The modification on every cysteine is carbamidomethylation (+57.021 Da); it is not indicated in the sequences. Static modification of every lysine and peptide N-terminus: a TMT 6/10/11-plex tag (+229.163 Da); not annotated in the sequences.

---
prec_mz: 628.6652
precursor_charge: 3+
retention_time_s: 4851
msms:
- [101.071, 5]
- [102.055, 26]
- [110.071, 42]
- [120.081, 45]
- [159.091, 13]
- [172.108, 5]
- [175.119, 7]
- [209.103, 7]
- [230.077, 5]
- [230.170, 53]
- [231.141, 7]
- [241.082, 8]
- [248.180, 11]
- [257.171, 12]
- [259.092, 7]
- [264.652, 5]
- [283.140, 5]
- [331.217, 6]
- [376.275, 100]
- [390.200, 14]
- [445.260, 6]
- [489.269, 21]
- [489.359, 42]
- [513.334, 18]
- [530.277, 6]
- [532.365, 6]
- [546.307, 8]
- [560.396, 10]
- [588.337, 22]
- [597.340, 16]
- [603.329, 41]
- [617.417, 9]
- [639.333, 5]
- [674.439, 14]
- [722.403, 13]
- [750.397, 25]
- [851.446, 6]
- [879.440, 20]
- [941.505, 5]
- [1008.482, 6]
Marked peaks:
- y1, 376.275
- y2, 489.359
- y3, 560.396
- y4, 617.417
- y5, 674.439
- b1, 331.217
- b2, 445.260
- b3, 546.307
- b4, 603.329
- b5, 750.397
- b6, 879.440
- b7, 1008.482
- a5, 722.403
- a6, 851.446
- internal DGG, 230.077
- internal EE-H2O, 241.082
- internal EE, 259.092
- imm(E), 102.055
- imm(F), 120.081
- intact tag, 230.170
First choice: TNTGFEESDGGALK - 99%
Modified residues: only the fixed ones
Calculated monoisotopic mass: 1882.9678 Da
Error: +3.2 ppm
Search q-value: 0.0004
Residues whose order the peaks leave open: S8-D9

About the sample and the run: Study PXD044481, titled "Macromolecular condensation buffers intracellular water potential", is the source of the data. The sample was sourced from Mus musculus. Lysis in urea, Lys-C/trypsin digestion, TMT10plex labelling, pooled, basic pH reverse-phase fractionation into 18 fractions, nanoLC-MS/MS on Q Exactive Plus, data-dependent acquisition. Recorded for this sample: material: primary lung fibroblasts; tmt channels: control, hypoosmotic, hyperosmotic, low temperature, high temperature (duplicates) mixed in one run. Proteins were cut into peptides with trypsin. The fragmentation method was HCD.